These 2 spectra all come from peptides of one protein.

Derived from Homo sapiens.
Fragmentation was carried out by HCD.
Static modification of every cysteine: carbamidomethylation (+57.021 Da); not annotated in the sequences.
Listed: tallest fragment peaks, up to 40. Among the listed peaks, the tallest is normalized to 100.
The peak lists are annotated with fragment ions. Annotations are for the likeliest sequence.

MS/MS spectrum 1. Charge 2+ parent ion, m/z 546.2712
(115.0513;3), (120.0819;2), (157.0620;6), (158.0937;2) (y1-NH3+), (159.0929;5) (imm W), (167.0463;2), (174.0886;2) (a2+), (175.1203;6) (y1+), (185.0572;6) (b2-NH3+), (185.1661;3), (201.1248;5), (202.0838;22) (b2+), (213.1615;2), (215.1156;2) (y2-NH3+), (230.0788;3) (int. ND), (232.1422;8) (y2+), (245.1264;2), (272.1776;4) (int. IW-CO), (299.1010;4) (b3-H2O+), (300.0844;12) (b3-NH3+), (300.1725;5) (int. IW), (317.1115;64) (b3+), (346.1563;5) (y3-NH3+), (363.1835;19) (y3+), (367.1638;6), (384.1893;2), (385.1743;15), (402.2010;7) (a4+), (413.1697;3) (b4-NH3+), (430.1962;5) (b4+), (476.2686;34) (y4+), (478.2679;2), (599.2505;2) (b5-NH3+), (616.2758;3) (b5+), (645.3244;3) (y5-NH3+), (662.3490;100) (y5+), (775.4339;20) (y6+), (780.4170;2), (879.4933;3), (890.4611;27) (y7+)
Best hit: SNDIWIMGR [0.99]

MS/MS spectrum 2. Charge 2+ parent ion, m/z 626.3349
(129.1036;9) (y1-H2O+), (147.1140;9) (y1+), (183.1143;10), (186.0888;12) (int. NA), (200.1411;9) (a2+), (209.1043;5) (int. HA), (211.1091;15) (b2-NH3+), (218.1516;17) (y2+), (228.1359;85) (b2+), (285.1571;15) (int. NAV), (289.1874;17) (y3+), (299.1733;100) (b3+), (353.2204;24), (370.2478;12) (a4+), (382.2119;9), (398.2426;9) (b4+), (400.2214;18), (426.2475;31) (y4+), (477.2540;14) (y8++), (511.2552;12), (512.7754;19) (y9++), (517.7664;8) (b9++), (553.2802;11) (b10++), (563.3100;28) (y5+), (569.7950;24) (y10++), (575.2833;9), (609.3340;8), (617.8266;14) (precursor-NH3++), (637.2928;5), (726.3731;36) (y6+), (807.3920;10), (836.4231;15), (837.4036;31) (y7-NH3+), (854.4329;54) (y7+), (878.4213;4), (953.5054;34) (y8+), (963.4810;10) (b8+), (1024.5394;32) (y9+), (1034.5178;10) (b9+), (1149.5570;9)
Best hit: LNAVQYHHAAK [0.99]

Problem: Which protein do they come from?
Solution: Purine nucleoside phosphorylase LACC1 (LACC1, Q8IV20).

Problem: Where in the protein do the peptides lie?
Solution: LNAVQYHHAAK (28-38), SNDIWIMGR (251-259).

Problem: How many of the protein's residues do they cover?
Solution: Of the 430 residues in the protein, the peptides cover 20, or 5%.